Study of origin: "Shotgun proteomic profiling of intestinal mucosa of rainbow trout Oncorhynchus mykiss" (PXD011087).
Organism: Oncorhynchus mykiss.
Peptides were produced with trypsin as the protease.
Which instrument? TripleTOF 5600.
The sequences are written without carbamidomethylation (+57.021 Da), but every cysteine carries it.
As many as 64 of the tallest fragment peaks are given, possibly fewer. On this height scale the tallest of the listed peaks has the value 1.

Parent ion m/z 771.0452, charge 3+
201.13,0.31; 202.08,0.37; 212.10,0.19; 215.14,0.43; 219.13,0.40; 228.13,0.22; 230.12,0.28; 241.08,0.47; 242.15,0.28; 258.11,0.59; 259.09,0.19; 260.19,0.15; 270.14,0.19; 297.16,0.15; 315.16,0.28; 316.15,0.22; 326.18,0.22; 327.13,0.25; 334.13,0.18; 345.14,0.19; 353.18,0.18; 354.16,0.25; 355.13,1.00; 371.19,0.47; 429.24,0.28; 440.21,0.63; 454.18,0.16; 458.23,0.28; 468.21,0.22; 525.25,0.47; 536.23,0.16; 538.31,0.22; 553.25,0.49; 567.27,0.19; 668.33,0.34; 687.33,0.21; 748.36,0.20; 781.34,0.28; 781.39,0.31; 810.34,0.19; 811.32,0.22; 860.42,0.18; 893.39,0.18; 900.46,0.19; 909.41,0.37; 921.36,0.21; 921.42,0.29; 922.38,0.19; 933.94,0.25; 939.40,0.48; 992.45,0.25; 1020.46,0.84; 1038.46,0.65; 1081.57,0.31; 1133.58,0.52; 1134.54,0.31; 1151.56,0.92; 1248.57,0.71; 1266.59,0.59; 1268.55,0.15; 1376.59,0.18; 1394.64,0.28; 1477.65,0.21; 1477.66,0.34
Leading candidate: EENLGMHQVLDQTLQELNSL, probability 0.90
PTMs: none
Monoisotopic mass: 2310.1162 Da
Explained intensity: 55%
Bond coverage: 8 of 19
Order not shown by the fragments: N3-Q8, L14-N18, S19-L20
Fragment matches: 201.13 -> y2-H2O, 202.08 -> internal-NS, 219.13 -> y2, 241.08 -> b2-H2O, 242.15 -> internal-LQ, 258.11 -> internal-QE, 259.09 -> b2, 315.16 -> y3-H2O, 316.15 -> y3-NH3, 345.14 -> a3, 355.13 -> b3-H2O, 371.19 -> internal-LQE, 429.24 -> y4-NH3, 458.23 -> internal-LDQT, 468.21 -> b4-H2O, 567.27 -> b10-H2O(2+), 748.36 -> b13(2+), 900.46 -> y8-NH3, 922.38 -> b8-NH3, 939.40 -> b8, 1020.46 -> b9-H2O, 1038.46 -> b9, 1134.54 -> b10-NH3, 1151.56 -> b10, 1248.57 -> b11-H2O, 1266.59 -> b11, 1394.64 -> b12, 1477.66 -> b13-H2O